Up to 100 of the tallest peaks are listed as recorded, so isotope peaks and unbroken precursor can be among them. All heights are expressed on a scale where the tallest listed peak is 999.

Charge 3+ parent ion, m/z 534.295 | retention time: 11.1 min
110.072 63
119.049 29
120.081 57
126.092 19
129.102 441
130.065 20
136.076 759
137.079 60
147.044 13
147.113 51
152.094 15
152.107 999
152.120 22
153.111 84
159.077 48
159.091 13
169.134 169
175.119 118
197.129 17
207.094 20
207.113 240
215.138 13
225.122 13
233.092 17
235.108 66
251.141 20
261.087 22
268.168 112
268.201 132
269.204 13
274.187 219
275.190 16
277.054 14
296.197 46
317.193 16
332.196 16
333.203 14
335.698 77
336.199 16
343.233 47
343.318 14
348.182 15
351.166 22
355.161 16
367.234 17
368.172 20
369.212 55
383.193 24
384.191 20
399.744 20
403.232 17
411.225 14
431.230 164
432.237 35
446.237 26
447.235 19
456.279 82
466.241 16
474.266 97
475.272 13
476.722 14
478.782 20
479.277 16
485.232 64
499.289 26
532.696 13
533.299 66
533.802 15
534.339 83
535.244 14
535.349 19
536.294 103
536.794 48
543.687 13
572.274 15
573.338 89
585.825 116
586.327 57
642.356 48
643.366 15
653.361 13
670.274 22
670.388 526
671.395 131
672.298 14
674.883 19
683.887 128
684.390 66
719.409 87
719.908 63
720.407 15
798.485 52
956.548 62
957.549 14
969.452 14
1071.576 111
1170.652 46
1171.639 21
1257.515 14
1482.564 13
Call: YAK(+68.03)VDGTKPVAEVR
ID confidence: 99%
Competing matches: n/a
Modified residues: crotonylation on K3; Explained intensity: 60%; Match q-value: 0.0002; Protein: Adenylate kinase (adk, P69442); Location: 193-206; Taxon: Escherichia coli; Neutral mass: 1599.863 Da
Peak annotations:
- 136.076: Y immonium
- 137.079: Y immonium 13C
- 159.077: GT internal
- 169.134: PV-CO internal
- 175.119: y1
- 197.129: PV internal
- 207.113: a2
- 235.108: b2
- 268.168: AK(+68.03) internal
- 268.201: K(+68.03)V-CO internal
- 269.204: K(+68.03)V-CO internal 13C
- 274.187: y2
- 275.190: y2 13C
- 296.197: K(+68.03)V internal
- 335.698: y6^2+
- 336.199: y6^2+ 13C
- 367.234: AK(+68.03)V internal
- 399.744: y7^2+
- 403.232: y3
- 411.225: K(+68.03)VD internal
- 431.230: b3
- 432.237: b3 13C
- 466.241: b8^2+
- 474.266: y4
- 475.272: y4 13C
- 478.782: y9^2+
- 536.294: y10^2+
- 536.794: y10^2+ 13C
- 573.338: y5
- 585.825: y11^2+
- 586.327: y11^2+ 13C
- 653.361: y6-NH3
- 670.388: y6
- 671.395: y6 13C
- 674.883: y12-H2O^2+
- 683.887: y12^2+
- 684.390: y12^2+ 13C
- 719.409: y13^2+
- 719.908: y13^2+ 13C
- 720.407: y13^2+ 13C2
- 798.485: y7
- 956.548: y9
- 957.549: y9 13C
- 1071.576: y10
- 1170.652: y11

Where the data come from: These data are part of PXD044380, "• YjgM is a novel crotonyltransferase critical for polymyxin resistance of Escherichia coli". The sample material stems from Escherichia coli. The enzyme used for digestion was trypsin. Acquisition details: instrument Q Exactive, fragmentation HCD.